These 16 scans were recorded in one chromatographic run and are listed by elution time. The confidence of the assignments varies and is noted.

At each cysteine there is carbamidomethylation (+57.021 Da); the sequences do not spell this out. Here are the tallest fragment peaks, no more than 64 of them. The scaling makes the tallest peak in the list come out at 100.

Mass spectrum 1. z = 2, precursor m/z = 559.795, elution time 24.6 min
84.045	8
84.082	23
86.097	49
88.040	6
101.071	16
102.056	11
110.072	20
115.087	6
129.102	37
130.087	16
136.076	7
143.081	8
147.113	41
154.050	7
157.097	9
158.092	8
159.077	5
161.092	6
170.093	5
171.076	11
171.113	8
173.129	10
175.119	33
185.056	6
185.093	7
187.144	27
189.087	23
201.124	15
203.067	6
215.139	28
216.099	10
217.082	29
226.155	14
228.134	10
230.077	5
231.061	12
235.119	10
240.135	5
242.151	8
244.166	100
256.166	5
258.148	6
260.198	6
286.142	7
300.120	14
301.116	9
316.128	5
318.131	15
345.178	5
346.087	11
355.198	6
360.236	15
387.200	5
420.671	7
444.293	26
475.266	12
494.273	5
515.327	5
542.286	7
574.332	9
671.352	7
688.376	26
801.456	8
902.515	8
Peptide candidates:
#1 SETLNVDGRK, confident, 99%
Share of listed intensity explained: 40%
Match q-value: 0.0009
Source protein: Transcriptional activator plp-1 (plp-1, Q94230)
Matched peaks: immonium L/I = 86.097, y1 = 147.113, y1-H2O = 129.102, b2 = 217.082, y6 = 688.376, immonium K-NH3 = 84.082, a2 = 189.087, y1-NH3 = 130.087, y3 = 360.236, b3 = 318.131, b3-H2O = 300.120, y4 = 475.266, immonium E = 102.056, y5 = 574.332, y8 = 902.515, immonium E-H2O = 84.045, y7 = 801.456, y6-NH3 = 671.352, immonium D = 88.040

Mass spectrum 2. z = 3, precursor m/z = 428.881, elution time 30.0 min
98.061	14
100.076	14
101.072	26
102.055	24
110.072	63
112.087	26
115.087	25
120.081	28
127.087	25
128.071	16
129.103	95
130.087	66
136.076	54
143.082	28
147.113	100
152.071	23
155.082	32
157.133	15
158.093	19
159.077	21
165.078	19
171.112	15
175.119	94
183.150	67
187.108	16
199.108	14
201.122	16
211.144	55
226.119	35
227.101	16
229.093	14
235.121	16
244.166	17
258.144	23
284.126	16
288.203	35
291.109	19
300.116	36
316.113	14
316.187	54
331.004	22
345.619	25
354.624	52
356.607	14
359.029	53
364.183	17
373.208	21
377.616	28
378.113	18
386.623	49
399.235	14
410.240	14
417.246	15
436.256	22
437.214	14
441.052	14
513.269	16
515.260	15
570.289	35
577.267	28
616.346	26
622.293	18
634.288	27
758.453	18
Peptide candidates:
#1 LPPQNTGM[+15.9949]GPEK, confident, 99%
Share of listed intensity explained: 35%
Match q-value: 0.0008
Source protein: Large ribosomal subunit protein uL10 (rplp-0, Q93572)
Matched peaks: y1 = 147.113, y1-H2O = 129.103, a2 = 183.150, y1-NH3 = 130.087, b2 = 211.144, y6-CH4SO = 570.289, y5 = 577.267, y6 = 634.288, immonium Q = 101.072, immonium E = 102.055, y2-H2O = 258.144, b4 = 436.256, y3 = 373.208, internal GPE = 284.126, y3(2+) = 187.108, y5-CH4SO = 513.269, internal PPQN = 437.214

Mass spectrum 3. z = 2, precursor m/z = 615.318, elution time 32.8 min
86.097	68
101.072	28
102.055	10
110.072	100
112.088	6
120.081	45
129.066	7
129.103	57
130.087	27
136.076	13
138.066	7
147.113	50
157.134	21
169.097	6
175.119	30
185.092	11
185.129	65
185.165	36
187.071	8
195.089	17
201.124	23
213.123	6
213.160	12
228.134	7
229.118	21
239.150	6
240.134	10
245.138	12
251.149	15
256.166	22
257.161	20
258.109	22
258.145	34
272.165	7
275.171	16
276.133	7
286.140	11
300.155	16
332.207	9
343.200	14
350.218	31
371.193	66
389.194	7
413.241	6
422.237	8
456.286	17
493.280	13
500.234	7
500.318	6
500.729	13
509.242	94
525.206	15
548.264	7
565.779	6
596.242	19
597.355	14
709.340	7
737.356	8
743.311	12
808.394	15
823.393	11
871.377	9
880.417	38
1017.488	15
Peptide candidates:
#1 VLHGNTDAFQK, confident, 99%
Share of listed intensity explained: 60%
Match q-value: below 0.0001
Source protein: Actin-related protein 2 (arx-2, P53489)
Matched peaks: immonium H = 110.072, y9(2+) = 509.242, immonium L/I = 86.097, y1-H2O = 129.103, y1 = 147.113, immonium F = 120.081, y8 = 880.417, a2 = 185.165, y2-NH3 = 258.145, b3 = 350.218, immonium Q = 101.072, y1-NH3 = 130.087, y2-H2O = 257.161, internal HG = 195.089, y2 = 275.171, b8 = 808.394, internal LH = 251.149, y9 = 1017.488, y9-NH3(2+) = 500.729, y4 = 493.280, b2 = 213.160, y7 = 823.393, b3-H2O = 332.207, y3 = 422.237, internal DA = 187.071, b7 = 737.356, internal FQ = 276.133, y9-H2O(2+) = 500.234, y10(2+) = 565.779

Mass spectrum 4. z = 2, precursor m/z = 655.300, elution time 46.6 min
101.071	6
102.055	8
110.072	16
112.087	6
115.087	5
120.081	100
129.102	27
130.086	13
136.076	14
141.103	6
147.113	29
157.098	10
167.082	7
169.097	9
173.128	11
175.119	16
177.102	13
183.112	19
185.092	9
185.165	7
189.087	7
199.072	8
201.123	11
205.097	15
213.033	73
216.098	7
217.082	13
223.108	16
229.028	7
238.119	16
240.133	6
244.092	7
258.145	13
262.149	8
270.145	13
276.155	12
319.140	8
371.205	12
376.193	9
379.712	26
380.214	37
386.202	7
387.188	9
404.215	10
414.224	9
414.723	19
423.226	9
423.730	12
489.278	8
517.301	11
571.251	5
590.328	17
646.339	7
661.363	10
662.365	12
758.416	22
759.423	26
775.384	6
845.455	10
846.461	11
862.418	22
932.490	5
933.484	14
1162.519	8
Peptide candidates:
#1 FGNESEELQEK, confident, 99%
Share of listed intensity explained: 35%
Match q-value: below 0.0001
Source protein: Guanine nucleotide-binding protein subunit alpha (egl-30, G5EGU1)
Matched peaks: immonium F = 120.081, y1 = 147.113, y1-H2O = 129.102, y7 = 862.418, b2 = 205.097, y2-H2O = 258.145, a2 = 177.102, y1-NH3 = 130.086, y2 = 276.155, y4 = 517.301, y3 = 404.215, y3-NH3 = 387.188, b3 = 319.140, immonium E = 102.055, y10 = 1162.519, y5 = 646.339, y3-H2O = 386.202, y6 = 775.384, immonium Q = 101.071

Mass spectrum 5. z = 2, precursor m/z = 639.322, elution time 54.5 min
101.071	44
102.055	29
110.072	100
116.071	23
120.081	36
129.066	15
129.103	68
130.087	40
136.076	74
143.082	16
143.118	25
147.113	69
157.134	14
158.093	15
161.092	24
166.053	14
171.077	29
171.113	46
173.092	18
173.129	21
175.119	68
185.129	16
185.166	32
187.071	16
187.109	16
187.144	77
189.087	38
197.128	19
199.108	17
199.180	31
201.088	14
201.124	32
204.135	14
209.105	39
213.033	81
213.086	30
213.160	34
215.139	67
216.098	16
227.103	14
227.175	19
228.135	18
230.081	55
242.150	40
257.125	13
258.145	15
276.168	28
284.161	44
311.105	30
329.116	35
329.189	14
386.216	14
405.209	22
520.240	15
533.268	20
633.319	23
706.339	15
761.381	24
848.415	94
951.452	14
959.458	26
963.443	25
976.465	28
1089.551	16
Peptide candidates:
#1 STLQSQLDETR, confident, 99%
Share of listed intensity explained: 28%
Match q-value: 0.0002
Source protein: Myosin-3 (myo-3, P12844)
Matched peaks: y7 = 848.415, y1 = 175.119, immonium Q = 101.071, b3-H2O = 284.161, b2 = 189.087, immonium E = 102.055, b2-H2O = 171.077, y8 = 976.465, y2 = 276.168, y8-NH3 = 959.458, y6 = 761.381, a2 = 161.092, y5 = 633.319, y3 = 405.209, y9 = 1089.551, y4 = 520.240, y1-NH3 = 158.093

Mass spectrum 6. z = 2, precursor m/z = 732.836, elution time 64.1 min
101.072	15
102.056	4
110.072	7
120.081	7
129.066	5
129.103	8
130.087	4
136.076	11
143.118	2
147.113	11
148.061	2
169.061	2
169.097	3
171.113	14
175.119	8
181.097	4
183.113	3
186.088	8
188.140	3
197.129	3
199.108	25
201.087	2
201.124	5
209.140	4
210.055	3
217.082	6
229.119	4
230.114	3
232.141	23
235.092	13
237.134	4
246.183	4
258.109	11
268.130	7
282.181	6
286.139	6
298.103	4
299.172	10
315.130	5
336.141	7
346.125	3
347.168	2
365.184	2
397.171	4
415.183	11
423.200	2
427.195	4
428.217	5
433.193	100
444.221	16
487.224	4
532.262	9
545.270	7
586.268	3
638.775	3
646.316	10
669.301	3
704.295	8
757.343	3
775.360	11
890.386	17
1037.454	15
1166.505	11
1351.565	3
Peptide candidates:
#1 LGQEFDETTPDGR, confident, 99%
Share of listed intensity explained: 39%
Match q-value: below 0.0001
Source protein: Fatty acid-binding protein homolog 6 (lbp-6, O01812)
Matched peaks: y2 = 232.141, y8 = 890.386, y4 = 444.221, y9 = 1037.454, immonium Q = 101.072, b2 = 171.113, y7 = 775.360, y10 = 1166.505, internal TTPD = 415.183, y6 = 646.316, b3 = 299.172, y1 = 175.119, y5 = 545.270, immonium F = 120.081, internal GQE = 315.130, b4 = 428.217, y4-NH3 = 427.195, immonium E = 102.056, y7-H2O = 757.343, internal DET = 346.125, y11-H2O(2+) = 638.775, y3 = 347.168, a2 = 143.118

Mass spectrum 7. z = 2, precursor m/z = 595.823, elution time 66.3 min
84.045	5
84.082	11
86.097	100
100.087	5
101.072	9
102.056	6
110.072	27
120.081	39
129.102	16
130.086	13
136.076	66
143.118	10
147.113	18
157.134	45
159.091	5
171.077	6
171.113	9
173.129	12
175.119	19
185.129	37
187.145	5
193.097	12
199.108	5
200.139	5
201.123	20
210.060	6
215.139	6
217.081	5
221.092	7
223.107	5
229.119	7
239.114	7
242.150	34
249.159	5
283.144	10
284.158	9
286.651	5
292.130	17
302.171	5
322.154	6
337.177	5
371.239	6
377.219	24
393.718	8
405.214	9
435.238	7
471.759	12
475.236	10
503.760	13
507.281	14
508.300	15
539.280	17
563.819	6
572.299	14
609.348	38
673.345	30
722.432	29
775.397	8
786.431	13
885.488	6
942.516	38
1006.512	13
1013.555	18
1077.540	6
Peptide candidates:
#1 IAGYITHLM[+15.9949]R, confident, 99%
Share of listed intensity explained: 73%
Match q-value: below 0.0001
Source protein: Small ribosomal subunit protein eS17 (rps-17, O01692)
Matched peaks: immonium L/I = 86.097, immonium Y = 136.076, a2 = 157.134, y5-CH4SO = 609.348, y8-CH4SO = 942.516, b2 = 185.129, b3 = 242.150, y5 = 673.345, y6-CH4SO = 722.432, immonium H = 110.072, a4 = 377.219, y1 = 175.119, y9-CH4SO = 1013.555, internal AGY = 292.130, y9(2+) = 539.280, y4-CH4SO = 508.300, y9-CH4SO(2+) = 507.281, y4 = 572.299, y8 = 1006.512, y6 = 786.431, y8(2+) = 503.760, internal GY-CO = 193.097, y8-CH4SO(2+) = 471.759, b4 = 405.214, y6(2+) = 393.718, internal TH = 239.114, y3 = 435.238, internal GY = 221.092, prec-CH4SO(2+) = 563.819, internal IT = 215.139, y3-CH4SO = 371.239, y9 = 1077.540, y2 = 322.154, y5(2+) = 337.177, internal IT-CO = 187.145

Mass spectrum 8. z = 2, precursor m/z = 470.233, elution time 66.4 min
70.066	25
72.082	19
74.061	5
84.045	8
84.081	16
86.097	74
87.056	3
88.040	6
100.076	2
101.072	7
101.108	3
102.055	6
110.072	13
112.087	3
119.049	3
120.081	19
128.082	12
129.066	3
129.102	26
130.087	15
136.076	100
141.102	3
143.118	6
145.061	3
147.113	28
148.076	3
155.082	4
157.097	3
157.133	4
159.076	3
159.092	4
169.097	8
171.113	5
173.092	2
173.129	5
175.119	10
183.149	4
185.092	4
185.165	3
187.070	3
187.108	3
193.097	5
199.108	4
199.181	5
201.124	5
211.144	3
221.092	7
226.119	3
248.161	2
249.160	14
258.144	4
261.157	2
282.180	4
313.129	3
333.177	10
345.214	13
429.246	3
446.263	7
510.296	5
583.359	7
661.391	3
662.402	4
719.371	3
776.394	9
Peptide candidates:
#1 YGSWLGEK, confident, 98%
Share of listed intensity explained: 57%
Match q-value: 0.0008
Source protein: Putative acid phosphatase 5 (pho-5, Q10944)
Matched peaks: immonium Y = 136.076, immonium L/I = 86.097, y1 = 147.113, y1-H2O = 129.102, immonium K-NH3 = 84.081, y1-NH3 = 130.087, y3 = 333.177, y7 = 776.394, immonium E-H2O = 84.045, b2 = 221.092, y4 = 446.263, immonium E = 102.055, internal LG-CO = 143.118, internal LG = 171.113, a2 = 193.097, immonium W = 159.092, y2-H2O = 258.144, y6 = 719.371, internal GS = 145.061, internal GE-CO = 159.076, immonium K = 101.108, internal GE = 187.070

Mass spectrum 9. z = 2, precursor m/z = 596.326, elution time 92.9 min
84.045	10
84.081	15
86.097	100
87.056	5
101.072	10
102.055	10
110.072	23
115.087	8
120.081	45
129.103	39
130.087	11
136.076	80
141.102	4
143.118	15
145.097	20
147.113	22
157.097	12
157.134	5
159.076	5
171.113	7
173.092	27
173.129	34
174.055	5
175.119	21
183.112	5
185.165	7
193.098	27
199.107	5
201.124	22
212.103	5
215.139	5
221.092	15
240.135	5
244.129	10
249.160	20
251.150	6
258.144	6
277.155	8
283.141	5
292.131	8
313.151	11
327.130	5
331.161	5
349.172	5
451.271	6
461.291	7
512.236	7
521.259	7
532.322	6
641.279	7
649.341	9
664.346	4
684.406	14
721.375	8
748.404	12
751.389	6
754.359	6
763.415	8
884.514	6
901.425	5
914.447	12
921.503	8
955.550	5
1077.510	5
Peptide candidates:
#1 TAASIVVDM[+15.9949]IR, confident, 99%
Share of listed intensity explained: 27%
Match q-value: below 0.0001
Source protein: RuvB-like 1 (ruvb-1, O17607)
Matched peaks: immonium L/I = 86.097, b2 = 173.092, y1 = 175.119, a2 = 145.097, y6-CH4SO = 684.406, y6 = 748.404, b4-H2O = 313.151, b3 = 244.129, y5 = 649.341, b4 = 331.161
Further peaks fit a co-eluting peptide: GYAFIEYSDK/2 at m/z 596.78, with y1 = 147.113, b2 = 221.092, b3 = 292.131, y3 = 349.172, y4 = 512.236, y5 = 641.279, y6 = 754.359, y7 = 901.425

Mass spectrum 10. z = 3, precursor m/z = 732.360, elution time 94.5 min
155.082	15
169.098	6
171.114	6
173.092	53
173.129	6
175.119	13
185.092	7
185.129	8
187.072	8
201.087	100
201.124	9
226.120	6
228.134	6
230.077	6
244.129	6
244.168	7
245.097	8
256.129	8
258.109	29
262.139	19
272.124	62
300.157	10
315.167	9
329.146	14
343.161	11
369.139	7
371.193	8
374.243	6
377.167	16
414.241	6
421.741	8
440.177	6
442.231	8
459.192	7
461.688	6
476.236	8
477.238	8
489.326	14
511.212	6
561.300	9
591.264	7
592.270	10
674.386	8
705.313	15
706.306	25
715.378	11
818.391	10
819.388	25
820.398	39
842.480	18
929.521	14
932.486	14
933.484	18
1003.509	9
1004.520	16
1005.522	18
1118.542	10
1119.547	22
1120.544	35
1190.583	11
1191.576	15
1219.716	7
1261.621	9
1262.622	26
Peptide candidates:
#1 M[+15.9949]VTEM[+15.9949]GSATVGGISPALSANAAK, tentative, 60%
Matched peaks: y9 = 842.480, y6 = 561.300, y2-NH3 = 201.124, y7 = 674.386, y9(2+) = 421.741, b4-H2O = 459.192

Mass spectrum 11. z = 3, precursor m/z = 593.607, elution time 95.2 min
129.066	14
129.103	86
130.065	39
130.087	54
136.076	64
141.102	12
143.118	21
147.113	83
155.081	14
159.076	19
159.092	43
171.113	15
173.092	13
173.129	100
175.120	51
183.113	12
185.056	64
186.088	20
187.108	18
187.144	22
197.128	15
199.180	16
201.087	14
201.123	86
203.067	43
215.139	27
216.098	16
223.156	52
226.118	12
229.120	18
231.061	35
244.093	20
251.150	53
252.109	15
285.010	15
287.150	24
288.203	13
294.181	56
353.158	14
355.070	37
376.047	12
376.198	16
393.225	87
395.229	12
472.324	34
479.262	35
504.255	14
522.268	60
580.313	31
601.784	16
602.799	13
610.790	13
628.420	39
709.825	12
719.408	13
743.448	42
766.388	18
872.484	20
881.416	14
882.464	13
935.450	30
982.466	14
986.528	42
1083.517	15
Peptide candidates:
#1 DDITNHTTDWTGQFK, confident, 99%
Share of listed intensity explained: 30%
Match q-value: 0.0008
Source protein: D-2-hydroxyglutarate dehydrogenase, mitochondrial (dhgd-1, G5EE46)
Matched peaks: y1-H2O = 129.103, y1 = 147.113, y2 = 294.181, y1-NH3 = 130.087, immonium W = 159.092, a2 = 203.067, y4 = 479.262, b2 = 231.061, y5 = 580.313, y6 = 766.388, y10-H2O(2+) = 601.784, y9 = 1083.517, y8 = 982.466, y7 = 881.416, internal TNH = 353.158, y10(2+) = 610.790, y12-NH3(2+) = 709.825

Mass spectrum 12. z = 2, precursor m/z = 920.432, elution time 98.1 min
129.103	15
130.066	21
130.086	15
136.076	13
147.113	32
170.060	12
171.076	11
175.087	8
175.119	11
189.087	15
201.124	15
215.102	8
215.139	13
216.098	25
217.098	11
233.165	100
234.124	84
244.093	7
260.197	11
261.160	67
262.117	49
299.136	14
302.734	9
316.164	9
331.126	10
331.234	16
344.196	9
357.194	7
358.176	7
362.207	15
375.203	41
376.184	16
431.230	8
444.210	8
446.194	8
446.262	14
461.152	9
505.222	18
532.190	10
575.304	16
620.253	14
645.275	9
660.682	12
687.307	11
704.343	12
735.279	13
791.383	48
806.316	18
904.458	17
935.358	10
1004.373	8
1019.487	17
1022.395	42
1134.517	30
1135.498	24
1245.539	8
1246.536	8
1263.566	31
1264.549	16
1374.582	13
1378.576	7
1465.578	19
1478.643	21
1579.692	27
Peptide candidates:
#1 FLTSQEDDISEEDAIK, confident, 99%
Share of listed intensity explained: 52%
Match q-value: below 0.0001
Source protein: Serrate RNA effector molecule homolog (srrt-1, Q966L5)
Matched peaks: a2 = 233.165, b2 = 261.160, y7 = 791.383, y1 = 147.113, y11 = 1263.566, y10 = 1134.517, y14 = 1579.692, internal SQ = 216.098, y13 = 1478.643, y8 = 904.458, y9 = 1019.487, y3 = 331.234, y5 = 575.304, y1-H2O = 129.103, internal TS = 189.087, b3 = 362.207, internal IS = 201.124, y1-NH3 = 130.086, y4 = 446.262, internal LT = 215.139, y12-NH3 = 1374.582, y6 = 704.343, y2 = 260.197, internal TS-H2O = 171.076, internal SEED = 461.152, b3-H2O = 344.196, y11-NH3 = 1246.536, y11-H2O = 1245.539, b4-H2O = 431.230

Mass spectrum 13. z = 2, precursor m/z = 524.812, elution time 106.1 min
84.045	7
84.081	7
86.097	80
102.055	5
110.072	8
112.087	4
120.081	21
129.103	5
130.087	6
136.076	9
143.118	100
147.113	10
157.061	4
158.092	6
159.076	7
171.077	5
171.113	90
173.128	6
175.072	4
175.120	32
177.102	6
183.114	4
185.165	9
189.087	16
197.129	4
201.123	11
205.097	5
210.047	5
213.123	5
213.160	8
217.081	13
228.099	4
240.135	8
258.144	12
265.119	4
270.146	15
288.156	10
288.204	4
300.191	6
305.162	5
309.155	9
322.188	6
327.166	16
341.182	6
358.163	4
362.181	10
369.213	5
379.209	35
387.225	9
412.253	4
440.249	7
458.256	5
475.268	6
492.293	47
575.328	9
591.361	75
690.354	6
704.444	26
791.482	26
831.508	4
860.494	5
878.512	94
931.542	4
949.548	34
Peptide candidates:
#1 VASSIVIGFR, confident, 99%
Share of listed intensity explained: 83%
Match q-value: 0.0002
Source protein: Peptidase_M13_N domain-containing protein (nep-17, O45569)
Matched peaks: a2 = 143.118, y8 = 878.512, b2 = 171.113, immonium L/I = 86.097, y5 = 591.361, y4 = 492.293, y3 = 379.209, y9 = 949.548, y1 = 175.120, y7 = 791.482, y6 = 704.444, immonium F = 120.081, b4-H2O = 327.166, internal SSI-H2O = 270.146, b3 = 258.144, internal SI = 201.123, internal SSI = 288.156, y3-NH3 = 362.181, internal IV-CO = 185.165, internal SSIV = 387.225, internal IV = 213.160, b3-H2O = 240.135, b5-H2O = 440.249, internal AS = 159.076, y1-NH3 = 158.092, internal SI-CO = 173.128, internal GF-CO = 177.102, internal SIV = 300.191, y2 = 322.188, y2-NH3 = 305.162, y8-H2O = 860.494, b5 = 458.256, internal GF = 205.097, internal SI-H2O = 183.114, immonium R-NH3 = 112.087, y9-H2O = 931.542, internal SS = 175.072, internal SS-H2O = 157.061

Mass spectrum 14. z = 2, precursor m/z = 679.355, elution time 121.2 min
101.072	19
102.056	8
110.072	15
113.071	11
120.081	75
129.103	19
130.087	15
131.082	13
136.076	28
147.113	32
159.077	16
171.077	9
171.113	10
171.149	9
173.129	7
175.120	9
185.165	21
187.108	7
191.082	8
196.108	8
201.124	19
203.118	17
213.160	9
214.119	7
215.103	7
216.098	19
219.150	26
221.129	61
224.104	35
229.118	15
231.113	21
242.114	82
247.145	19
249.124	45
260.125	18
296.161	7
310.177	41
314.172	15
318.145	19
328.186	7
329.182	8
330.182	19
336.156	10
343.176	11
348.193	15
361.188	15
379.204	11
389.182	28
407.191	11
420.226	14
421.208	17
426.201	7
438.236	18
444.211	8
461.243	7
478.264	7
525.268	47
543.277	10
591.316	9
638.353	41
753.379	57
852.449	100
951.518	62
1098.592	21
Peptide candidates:
#1 ASTFVVDLSQYK, confident, 99%
Share of listed intensity explained: 82%
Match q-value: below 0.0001
Source protein: DeHydrogenases, Short chain (dhs-19, Q22392)
Matched peaks: y7 = 852.449, b3-H2O = 242.114, immonium F = 120.081, y8 = 951.518, internal TF-CO = 221.129, y6 = 753.379, y4 = 525.268, internal TF = 249.124, y2 = 310.177, y5 = 638.353, y1 = 147.113, b4-H2O = 389.182, immonium Y = 136.076, internal FV-CO = 219.150, internal TF-H2O = 231.113, y9 = 1098.592, internal SQ = 216.098, internal STF-H2O = 318.145, internal TFV-H2O = 330.182, internal LS = 201.124, y1-H2O = 129.103, internal FV = 247.145, immonium Q = 101.072, b3 = 260.125, y3 = 438.236, y3-NH3 = 421.208, b2 = 159.077, internal DL = 229.118, internal VVD = 314.172, y1-NH3 = 130.087, internal TFV = 348.193, y3-H2O = 420.226, a2 = 131.082, b4 = 407.191, internal STF = 336.156, y10-H2O(2+) = 591.316, internal DLSQ = 444.211, internal LSQ = 329.182, internal VD = 215.103, internal VDL = 328.186, internal LS-CO = 173.129, internal VD-CO = 187.108, internal FVVD = 461.243

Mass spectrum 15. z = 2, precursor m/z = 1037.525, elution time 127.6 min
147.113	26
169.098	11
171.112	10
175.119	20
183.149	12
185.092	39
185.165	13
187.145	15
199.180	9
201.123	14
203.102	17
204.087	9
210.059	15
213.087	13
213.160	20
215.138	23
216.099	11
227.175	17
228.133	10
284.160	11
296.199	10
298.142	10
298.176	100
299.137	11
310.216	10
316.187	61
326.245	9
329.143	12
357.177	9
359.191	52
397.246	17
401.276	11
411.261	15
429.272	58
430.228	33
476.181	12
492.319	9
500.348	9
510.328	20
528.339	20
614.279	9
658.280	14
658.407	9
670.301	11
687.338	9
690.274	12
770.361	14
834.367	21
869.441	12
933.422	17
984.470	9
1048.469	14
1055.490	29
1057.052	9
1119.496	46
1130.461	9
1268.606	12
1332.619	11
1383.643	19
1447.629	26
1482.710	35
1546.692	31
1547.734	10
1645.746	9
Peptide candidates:
#1 TTLLVVDNVADVM[+15.9949]QEAPDK, confident, 99%
Share of listed intensity explained: 75%
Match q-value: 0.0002
Source protein: Uncharacterized protein ZK1073.1 (ZK1073.1, O02485)
Matched peaks: b3-H2O = 298.176, b3 = 316.187, b4 = 429.272, y3 = 359.191, y10 = 1119.496, b2-H2O = 185.092, y14-CH4SO = 1482.710, y4 = 430.228, y14 = 1546.692, y1 = 147.113, y13 = 1447.629, internal TL = 215.138, y7 = 834.367, b5-H2O = 510.328, b5 = 528.339, internal LV = 213.160, y13-CH4SO = 1383.643, b2 = 203.102, y8 = 933.422, internal LL = 227.175, b4-H2O = 411.261, internal TL-CO = 187.145, y9 = 1048.469, internal LV-CO = 185.165, internal PD = 213.087, internal M[+15.9949]QEA = 476.181, y8-CH4SO = 869.441, y12-CH4SO = 1268.606, internal VDN = 329.143, a4 = 401.276, y6-NH3 = 670.301, y12 = 1332.619, internal AP = 169.098, internal EAP = 298.142, internal VA = 171.112, y15 = 1645.746, internal LLV = 326.245, y6 = 687.338, internal LL-CO = 199.180

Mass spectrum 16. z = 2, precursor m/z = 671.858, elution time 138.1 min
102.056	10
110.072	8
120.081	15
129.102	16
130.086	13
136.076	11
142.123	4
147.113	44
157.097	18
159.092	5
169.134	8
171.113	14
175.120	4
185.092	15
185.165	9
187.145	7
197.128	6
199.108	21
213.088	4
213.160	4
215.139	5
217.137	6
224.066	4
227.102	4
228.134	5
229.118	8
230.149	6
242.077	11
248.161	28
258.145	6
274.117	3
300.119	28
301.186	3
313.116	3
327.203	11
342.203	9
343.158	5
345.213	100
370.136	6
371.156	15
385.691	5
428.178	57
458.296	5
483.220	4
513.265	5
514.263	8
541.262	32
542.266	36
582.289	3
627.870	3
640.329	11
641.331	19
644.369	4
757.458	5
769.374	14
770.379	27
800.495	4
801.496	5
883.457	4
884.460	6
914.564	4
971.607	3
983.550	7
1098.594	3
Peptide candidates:
#1 LMDPELAVDALR, fairly confident, 90%
Share of listed intensity explained: 8%
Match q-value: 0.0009
Source protein: Condensin complex subunit 1 (dpy-28, Q9U2M1)
Matched peaks: b7 = 770.379, immonium E = 102.056, y9 = 983.550, a2 = 217.137, y7 = 757.458, y1 = 175.120, y6 = 644.369, y10 = 1098.594

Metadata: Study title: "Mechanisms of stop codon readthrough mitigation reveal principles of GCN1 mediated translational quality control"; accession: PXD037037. The study covers Caenorhabditis elegans and Homo sapiens. Protease used: trypsin. Instrument: Q Exactive HF, HCD.